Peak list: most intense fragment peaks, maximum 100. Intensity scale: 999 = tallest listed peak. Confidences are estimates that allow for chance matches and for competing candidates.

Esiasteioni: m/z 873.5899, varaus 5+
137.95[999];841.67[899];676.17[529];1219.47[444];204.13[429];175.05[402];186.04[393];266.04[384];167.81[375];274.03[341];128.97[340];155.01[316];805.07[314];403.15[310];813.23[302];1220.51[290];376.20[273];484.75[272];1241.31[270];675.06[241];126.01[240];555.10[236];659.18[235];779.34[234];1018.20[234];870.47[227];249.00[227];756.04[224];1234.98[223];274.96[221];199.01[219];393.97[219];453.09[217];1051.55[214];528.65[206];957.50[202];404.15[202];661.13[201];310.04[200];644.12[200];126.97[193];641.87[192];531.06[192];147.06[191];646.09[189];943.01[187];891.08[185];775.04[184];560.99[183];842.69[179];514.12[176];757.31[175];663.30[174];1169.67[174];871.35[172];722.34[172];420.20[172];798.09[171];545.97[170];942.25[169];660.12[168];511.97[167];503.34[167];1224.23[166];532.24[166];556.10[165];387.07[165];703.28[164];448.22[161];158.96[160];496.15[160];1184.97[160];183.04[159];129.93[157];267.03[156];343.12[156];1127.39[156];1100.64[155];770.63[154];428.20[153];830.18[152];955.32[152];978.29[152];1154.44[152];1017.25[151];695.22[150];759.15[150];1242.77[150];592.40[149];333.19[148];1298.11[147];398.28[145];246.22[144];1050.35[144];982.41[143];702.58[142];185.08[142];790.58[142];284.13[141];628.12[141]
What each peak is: {"676.17": "y_6", "175.05": "y_1", "266.04": "b_2 or b_4++", "274.03": "y_2", "805.07": "y_7", "403.15": "y_3", "484.75": "b_7++", "1241.31": "y_11", "659.18": "y_6-NH3", "249.00": "b_2-NH3", "393.97": "b_3", "531.06": "b_4", "514.12": "b_4-NH3", "420.20": "b_6++", "942.25": "y_8", "1127.39": "y_10"}
Peptide call: HQQHK[Carbamyl]HEIDSYDDRFQSADETGQDLVNANHEASDEVR
Reliability: medium, 80%
Runners-up: none in contention

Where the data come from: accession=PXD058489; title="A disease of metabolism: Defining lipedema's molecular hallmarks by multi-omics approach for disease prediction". The biological source of the sample is Homo sapiens. Sample conditions: run type: fraction series; material: subcutaneous adipose tissue; fraction: gel slice 1. Protease for the digest: trypsin. The peptides were measured on Orbitrap Fusion Lumos. Low-resolution MS/MS; allow 0.5 m/z on fragment masses.